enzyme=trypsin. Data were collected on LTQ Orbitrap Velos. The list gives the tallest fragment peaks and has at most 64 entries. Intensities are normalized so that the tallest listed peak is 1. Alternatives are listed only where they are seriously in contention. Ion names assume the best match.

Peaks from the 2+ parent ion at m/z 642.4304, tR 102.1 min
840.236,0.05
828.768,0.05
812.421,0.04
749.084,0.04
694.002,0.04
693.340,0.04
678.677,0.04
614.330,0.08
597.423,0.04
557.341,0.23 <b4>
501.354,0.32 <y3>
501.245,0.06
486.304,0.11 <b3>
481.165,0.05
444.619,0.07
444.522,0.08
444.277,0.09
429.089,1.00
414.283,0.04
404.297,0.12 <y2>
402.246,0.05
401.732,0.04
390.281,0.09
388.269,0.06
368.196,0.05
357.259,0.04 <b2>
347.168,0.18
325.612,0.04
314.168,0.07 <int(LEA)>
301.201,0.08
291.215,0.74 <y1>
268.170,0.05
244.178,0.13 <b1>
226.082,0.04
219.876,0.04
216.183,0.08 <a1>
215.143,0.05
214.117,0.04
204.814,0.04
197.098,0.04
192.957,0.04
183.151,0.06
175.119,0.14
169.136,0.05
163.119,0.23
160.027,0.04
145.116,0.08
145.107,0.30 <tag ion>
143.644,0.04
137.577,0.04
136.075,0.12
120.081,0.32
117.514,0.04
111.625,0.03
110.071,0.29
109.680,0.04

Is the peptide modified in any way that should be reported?
Yes, an iTRAQ 4-plex tag on the N-terminus and an iTRAQ 4-plex tag on K9.

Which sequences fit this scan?
1) (itraq4)-VLEALLPLK(itraq4) (prob. 99%)

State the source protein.
Fatty acid synthase (FASN, P49327), residues 2383 to 2391.

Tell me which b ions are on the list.
b1, b2, b3 and b4.